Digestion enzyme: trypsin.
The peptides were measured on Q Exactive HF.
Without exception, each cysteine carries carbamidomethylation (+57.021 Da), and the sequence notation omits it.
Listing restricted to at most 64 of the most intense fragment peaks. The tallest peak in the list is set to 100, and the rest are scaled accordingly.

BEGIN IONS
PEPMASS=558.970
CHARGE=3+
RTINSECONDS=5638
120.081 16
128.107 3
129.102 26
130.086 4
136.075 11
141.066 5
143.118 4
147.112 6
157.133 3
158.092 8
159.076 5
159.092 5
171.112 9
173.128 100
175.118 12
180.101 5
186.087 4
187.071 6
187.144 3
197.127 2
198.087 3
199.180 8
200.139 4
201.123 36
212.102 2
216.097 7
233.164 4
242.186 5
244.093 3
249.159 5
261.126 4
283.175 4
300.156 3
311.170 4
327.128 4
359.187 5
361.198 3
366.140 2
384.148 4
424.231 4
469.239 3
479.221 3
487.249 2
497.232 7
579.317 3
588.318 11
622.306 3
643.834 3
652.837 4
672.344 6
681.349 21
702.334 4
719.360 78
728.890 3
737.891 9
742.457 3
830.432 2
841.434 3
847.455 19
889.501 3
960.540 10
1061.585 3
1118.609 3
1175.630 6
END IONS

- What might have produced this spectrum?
  SLLGEGGTLKPNFWR
P(correct): 99%

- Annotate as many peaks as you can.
  120.081 = imm F; 141.066 = internal GT-H2O; 143.118 = internal LG-CO; 158.092 = y1-NH3; 159.076 = internal GT; 159.092 = imm W; 171.112 = internal LG; 173.128 = a2; 175.118 = y1; 187.071 = internal GE; 198.087 = internal GGT-H2O; 201.123 = b2; 212.102 = internal PN; 216.097 = internal GGT; 242.186 = internal LK; 244.093 = internal GEG; 300.156 = internal LGE; 361.198 = y2; 424.231 = y6^2; 579.317 = y10-H2O^2; 588.318 = y10^2; 622.306 = y4; 643.834 = y11-H2O^2; 652.837 = y11^2; 672.344 = y12-H2O^2; 681.349 = y12^2; 702.334 = y5-NH3; 719.360 = y5; 728.890 = y13-H2O^2; 737.891 = y13^2; 830.432 = y6-NH3; 847.455 = y6; 960.540 = y7; 1061.585 = y8; 1118.609 = y9; 1175.630 = y10

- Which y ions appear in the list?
  y1, y2, y4, y5, y6, y7, y8, y9, y10, y11, y12 and y13.